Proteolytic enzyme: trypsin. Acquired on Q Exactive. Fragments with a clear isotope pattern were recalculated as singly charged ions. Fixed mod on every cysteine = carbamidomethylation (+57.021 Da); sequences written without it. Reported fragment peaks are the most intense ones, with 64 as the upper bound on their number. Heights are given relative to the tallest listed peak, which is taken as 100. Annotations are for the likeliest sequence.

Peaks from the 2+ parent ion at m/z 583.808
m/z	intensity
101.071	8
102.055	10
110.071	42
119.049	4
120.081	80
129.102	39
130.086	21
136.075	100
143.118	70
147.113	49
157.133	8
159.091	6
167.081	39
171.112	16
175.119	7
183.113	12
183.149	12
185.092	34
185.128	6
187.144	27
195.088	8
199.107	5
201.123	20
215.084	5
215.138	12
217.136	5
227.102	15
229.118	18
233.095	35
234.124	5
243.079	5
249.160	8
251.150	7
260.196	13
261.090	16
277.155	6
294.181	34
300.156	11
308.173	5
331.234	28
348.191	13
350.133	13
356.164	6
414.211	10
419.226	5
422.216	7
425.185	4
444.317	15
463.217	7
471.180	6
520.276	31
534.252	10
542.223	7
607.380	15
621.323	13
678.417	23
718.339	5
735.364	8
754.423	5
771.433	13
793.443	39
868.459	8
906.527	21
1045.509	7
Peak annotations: 102.055 a1 | 129.102 y1-H2O | 130.086 y1-NH3 | 136.075 immonium Y | 147.113 y1 | 233.095 a2 | 243.079 b2-H2O | 260.196 y2 | 261.090 b2 | 300.156 LDA internal | 331.234 y3 | 348.191 AYI internal | 350.133 DAY internal | 356.164 b3-H2O | 419.226 AYIA internal | 444.317 y4 | 463.217 LDAY internal | 542.223 b5-H2O | 607.380 y5 | 678.417 y6 | 793.443 y7 | 906.527 y8
Leading candidate: EMLDAYIALK [almost certain]
Mods: none | Theoretical neutral mass: 1165.6053 Da | Matched intensity: 43% | Cleavages seen: 8 of 9 | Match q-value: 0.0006 | Residues whose order the peaks leave open: E1-M2